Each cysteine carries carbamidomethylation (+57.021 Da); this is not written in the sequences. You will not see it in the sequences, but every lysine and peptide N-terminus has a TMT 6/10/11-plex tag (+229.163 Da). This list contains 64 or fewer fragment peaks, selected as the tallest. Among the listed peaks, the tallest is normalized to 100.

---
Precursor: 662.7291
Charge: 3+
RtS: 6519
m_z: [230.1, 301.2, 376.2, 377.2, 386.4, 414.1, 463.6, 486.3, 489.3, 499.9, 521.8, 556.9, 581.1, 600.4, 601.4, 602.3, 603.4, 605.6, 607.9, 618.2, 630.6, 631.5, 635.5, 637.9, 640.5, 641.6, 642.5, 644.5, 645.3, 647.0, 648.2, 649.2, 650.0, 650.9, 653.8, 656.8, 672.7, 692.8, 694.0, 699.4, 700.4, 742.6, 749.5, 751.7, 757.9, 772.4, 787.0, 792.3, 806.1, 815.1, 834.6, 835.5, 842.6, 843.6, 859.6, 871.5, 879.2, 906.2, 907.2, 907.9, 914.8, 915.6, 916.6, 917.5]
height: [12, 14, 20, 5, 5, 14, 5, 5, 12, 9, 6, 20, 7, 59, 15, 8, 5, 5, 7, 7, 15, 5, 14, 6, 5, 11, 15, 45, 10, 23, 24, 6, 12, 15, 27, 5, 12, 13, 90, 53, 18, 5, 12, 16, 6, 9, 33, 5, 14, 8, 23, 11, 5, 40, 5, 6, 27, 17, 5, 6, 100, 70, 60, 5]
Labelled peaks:
mz,ion
376.2,y1
489.3,y2
699.4,y4
607.9,y9^2+
694.0,y11^2+
751.7,y12^2+
787.0,y13^2+
843.6,y14^2+
301.2,b1
414.1,b2
600.4,b4
772.4,b6
859.6,b7
644.5,b11^2+
692.8,b12^2+
749.5,b13^2+
806.1,b14^2+
834.6,y14-H2O^2+
521.8,b9-H2O^2+
635.5,b11-H2O^2+
386.4,a2
377.2,y1 isotope
601.4,b4 isotope
700.4,y4 isotope
Possible peptides:
1. ALADATSNSARPLLK 99%
Modifications: only the fixed ones; Chemical formula: C81[13C]8H154N22[15N]2O26; Precursor mass error: -1.0 ppm; Explained intensity: 47%; Cleavages seen: 10 of 14; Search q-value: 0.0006; Protein match: Phospholipid-transporting ATPase (Atp11a, E9Q3G7); Residues: 1119-1133; Organism: Mus musculus; Residues whose order the peaks leave open: A5-T6, N8-R11

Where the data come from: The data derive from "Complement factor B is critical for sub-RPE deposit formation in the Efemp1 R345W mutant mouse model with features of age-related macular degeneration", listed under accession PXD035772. Organism: Mus musculus. Digestion protease: trypsin. The fragmentation method was CID, and the measurements were made on Orbitrap Fusion Lumos. Fragment masses are of low resolution, good to about 0.5 m/z.